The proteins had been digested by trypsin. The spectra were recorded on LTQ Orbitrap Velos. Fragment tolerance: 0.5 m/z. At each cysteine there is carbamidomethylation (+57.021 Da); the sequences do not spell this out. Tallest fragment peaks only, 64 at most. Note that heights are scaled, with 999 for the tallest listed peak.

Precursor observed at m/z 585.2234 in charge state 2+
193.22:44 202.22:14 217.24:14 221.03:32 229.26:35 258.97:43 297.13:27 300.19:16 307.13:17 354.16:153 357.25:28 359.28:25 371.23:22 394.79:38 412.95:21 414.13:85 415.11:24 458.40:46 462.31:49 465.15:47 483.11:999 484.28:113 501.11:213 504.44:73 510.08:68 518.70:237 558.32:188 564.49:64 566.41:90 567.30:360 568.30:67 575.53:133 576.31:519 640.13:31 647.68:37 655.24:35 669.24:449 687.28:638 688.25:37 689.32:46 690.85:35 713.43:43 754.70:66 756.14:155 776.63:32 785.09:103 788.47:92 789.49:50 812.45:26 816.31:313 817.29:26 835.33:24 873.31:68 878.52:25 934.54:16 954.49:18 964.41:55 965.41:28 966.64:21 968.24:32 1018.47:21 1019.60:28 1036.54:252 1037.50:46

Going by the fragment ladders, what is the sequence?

In neutral form, the 2+ precursor at m/z 585.2234 has a mass of 1168.432 Da.

From a start of water plus a proton (19.018), the y ions read from the C-terminal end:
y2 297.13: +278.11 = perhaps D + Y, or F + M, or M + M(+15.99) (order unknown)
y3 354.16: +57.03 = G
y4 483.11: +128.95 = E
y5 669.24: +186.13 = W
y6 756.14: +86.90 = S
MH+ - last y ion: 413.30 = an open gap

b series from the N-terminal end, starting value H+ (1.007):
b? 414.13: +413.12 = an open gap
b? 501.11: +86.98 = S
b? 687.28: +186.17 = W
b? 816.31: +129.03 = E
b? 873.31: +57.00 = G
b? 1036.54: +163.23 = Y
The whole peptide (MH+ - H2O) lies 114.89 above the last b ion, matching D

Result: [gap 413.12]SWEGYD, incomplete where a mass is shown.

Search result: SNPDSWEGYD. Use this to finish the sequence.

- SNPD: calculated 413.155, observed 413.12
Its calculated mass is 1168.431 Da, and the precursor gives 1168.432.

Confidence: very high, 99%
Assignments: y2 = 297.13, y3 = 354.16, b4 = 414.13, b4 M+1 = 415.11, y4-H2O = 465.15, y4 = 483.11, y4 M+1 = 484.28, b5 = 501.11, precursor-H2O^2 = 576.31, y5 = 669.24, b6 = 687.28, b6 M+1 = 688.25, y6 = 756.14, b7 = 816.31, b7 M+1 = 817.29, b8 = 873.31, b9 = 1036.54, b9 M+1 = 1037.50